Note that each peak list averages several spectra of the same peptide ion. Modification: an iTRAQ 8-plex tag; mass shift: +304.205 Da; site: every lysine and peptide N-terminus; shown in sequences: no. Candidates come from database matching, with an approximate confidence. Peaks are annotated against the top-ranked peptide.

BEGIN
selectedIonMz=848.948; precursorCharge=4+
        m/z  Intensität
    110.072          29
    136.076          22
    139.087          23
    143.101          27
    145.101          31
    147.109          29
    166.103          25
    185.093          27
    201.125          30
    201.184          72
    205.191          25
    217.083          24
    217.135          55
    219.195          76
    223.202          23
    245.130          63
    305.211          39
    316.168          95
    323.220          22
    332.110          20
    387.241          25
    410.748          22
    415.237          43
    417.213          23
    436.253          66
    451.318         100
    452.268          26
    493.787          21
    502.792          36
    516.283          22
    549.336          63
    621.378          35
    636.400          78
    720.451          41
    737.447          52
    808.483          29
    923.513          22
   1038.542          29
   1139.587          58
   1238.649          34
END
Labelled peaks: 451.32 y1 +K, 636.40 y3 +GQ, 737.45 y4 +T, 808.48 y5 +A, 923.51 y6 +D, 1038.54 y7 +D, 1139.59 y8 +T, 1238.65 y9 +V, 436.25 b1 +M, 549.34 b2 +I, 316.17 PFA internal, 332.11 TDD internal, 415.24 PFAV internal, 417.21 TPFA internal, 305.21 whole tag
Shortlist:
1) MIAVTTTSGTGSEVTPFAVVTDDATGQK - high, 90%
Formula: C132[13C]14H242N36[15N]2O51S; Monoisotopic mass: 3391.7642 Da; Cleavages seen: 10 of 27; From protein: Bifunctional aldehyde-alcohol dehydrogenase AdhE (adhE, P0A9Q7); Protein positions: 592-619; Protein's organism: Escherichia coli; Residues whose order the peaks leave open: A3-V19, G26-Q27

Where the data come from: In terms of species, the sample is from Escherichia coli. Fragmentation method: HCD.